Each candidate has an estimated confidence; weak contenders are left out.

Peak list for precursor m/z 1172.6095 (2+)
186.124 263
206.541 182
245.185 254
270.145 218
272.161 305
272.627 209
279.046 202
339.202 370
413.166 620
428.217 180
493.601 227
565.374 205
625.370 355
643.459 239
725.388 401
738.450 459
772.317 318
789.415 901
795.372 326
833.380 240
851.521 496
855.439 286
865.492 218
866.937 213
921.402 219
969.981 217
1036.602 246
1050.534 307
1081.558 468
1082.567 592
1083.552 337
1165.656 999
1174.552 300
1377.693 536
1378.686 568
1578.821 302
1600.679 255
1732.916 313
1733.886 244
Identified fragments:
y2 +LI 245.19
b1 +(+57.02)-K 186.12
b5 625.37
b6 +I 738.45
b7 +L 851.52
b9 +GQ 1036.60
b10 +E 1165.66
b14(2+) 789.42
b18(2+) 1050.53
b2-17 270.15
PIQ internal 339.20
EPDA internal 413.17
Best match: (+57.02)-KTPIQILGQEPDAEMVEYLI (unlikely)
Neutral mass: 2343.204 Da

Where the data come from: Species: Homo sapiens. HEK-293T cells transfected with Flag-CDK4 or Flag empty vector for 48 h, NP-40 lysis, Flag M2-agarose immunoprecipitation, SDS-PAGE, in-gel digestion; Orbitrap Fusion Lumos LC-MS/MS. Sample details: strain: HEK-293T; material: cells; genotype: Flag empty vector; treatment: anti-Flag immunoprecipitation; time: 48 h after transfection; extract: Flag M2-agarose pull-down, SDS-PAGE. The proteins had been digested by trypsin. The measurements used Orbitrap Fusion Lumos as the mass spectrometer and HCD for fragmentation.